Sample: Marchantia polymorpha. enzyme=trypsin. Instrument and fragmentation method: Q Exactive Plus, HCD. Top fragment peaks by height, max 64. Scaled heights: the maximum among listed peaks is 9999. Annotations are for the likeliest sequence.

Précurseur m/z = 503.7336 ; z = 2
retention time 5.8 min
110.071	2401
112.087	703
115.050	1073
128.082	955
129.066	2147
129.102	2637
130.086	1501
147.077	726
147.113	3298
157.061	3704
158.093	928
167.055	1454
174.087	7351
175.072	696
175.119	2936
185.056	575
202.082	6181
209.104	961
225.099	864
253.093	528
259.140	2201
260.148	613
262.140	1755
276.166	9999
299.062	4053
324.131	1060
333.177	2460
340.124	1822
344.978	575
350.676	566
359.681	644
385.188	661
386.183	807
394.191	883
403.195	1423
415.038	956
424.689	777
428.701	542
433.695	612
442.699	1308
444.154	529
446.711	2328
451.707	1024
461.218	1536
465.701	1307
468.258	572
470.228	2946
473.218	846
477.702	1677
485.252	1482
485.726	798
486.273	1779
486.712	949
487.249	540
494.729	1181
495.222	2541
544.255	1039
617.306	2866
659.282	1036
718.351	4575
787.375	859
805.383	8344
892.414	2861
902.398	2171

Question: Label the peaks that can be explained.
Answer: Imm-H 110.071, y1-H2O 129.102, y1-NH3 130.086, int(SS-CO) 147.077, y1 147.113, int(SS-H2O) 157.061, a2 174.087, int(SS) 175.072, b2-NH3 185.056, b2 202.082, int(HA) 209.104, y2 262.140, int(HAD) 324.131, y3 333.177, y6-H2O^2+ 350.676, y6^2+ 359.681, int(TFH) 386.183, y7-H2O^2+ 394.191, y7^2+ 403.195, y8^2+ 446.711, p-H2O^2+ 494.729, p-NH3^2+ 495.222, y5 617.306, y6 718.351, y7-H2O 787.375, y7 805.383, y8 892.414

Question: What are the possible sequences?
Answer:
1. NSSTFHADK | very strong, 99%

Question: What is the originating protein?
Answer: PCI domain-containing protein (AXG93_4170s1120, A0A176VMY3), residues 755 to 763.

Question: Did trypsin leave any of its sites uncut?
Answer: Missed cleavages: none.

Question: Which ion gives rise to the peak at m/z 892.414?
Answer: The annotation at m/z 892.414 is y8, which stands for the last 8 residues (SSTFHADK), charge 1+.